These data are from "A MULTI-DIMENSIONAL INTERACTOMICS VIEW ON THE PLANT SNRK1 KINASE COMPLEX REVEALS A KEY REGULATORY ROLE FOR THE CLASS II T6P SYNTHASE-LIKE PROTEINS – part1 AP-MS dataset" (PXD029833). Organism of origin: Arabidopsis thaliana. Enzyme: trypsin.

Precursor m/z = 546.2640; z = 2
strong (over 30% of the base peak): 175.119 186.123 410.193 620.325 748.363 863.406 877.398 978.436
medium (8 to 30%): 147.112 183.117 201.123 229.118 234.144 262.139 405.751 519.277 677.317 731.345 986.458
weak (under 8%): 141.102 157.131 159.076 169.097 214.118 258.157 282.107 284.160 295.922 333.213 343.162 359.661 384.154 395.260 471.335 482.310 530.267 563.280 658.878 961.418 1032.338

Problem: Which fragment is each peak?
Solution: [(147.112, "y1"), (234.144, "y2"), (333.213, "y3"), (519.277, "y5"), (620.325, "y6"), (863.406, "y8"), (978.436, "y9"), (229.118, "b2"), (961.418, "y9-NH3"), (201.123, "a2"), (159.076, "int TG")]

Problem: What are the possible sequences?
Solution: IDDQTGEVSK (prob. 99%)